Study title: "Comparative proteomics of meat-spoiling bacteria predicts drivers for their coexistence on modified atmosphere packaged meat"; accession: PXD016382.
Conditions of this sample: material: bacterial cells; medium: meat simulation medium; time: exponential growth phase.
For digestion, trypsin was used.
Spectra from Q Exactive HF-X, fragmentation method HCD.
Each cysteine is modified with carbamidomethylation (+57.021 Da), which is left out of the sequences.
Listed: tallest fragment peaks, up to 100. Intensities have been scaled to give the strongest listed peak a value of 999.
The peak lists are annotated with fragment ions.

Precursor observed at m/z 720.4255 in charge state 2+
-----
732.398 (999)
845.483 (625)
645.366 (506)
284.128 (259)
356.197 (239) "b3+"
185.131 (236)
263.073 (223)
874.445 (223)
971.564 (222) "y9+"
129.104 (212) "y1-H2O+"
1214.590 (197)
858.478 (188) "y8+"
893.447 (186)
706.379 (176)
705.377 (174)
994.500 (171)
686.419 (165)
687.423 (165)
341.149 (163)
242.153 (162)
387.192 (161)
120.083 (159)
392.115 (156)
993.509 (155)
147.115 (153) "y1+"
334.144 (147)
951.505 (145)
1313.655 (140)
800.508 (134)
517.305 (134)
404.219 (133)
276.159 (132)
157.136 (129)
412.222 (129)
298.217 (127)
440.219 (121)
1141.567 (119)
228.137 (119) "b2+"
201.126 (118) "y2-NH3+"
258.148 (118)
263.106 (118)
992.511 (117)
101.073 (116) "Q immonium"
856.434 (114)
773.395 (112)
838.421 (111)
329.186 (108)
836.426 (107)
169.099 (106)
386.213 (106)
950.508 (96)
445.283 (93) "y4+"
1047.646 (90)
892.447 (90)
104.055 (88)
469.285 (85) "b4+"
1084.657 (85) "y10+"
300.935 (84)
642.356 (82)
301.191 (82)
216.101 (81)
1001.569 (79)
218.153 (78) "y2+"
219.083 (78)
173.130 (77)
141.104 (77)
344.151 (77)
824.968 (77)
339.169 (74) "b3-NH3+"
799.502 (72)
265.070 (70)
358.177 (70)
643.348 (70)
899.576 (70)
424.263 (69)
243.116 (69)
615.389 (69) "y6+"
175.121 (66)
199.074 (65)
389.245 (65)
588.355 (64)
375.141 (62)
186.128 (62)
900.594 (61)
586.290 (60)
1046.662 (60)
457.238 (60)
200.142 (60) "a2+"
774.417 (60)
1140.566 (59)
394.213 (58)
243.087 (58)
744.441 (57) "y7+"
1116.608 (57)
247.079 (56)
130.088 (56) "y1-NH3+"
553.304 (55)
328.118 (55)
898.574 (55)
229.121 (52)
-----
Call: LNQLLNEAVNLAK
ID confidence: probable
Other contenders: n/a
Chemical formula: C63H110N18O20
Precursor error: +15.3 ppm
Intensity explained: 16%
Bonds covered: 9 of 12
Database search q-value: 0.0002
Source protein: Aromatic acid exporter family protein (RAK27_01040, A0AAW9JLG8)
Precursor neutral mass: 1438.836 Da
Residues the ladder does not order: L1-N2, A8-V9, N10-L11
Likely also present: GKLDDLMTPADGVISGALQEK, charge 3, m/z 720.05; its peaks: b2+ 186.128, y2+ 276.159, y3+ 404.219, y4+ 517.305, b6+ 642.356, y6+ 645.366, y7+ 732.398, b7+ 773.395, y8+ 845.483, b8+ 874.445, y10+ 1001.569, y11+ 1116.608, b12+ 1214.590, b13+ 1313.655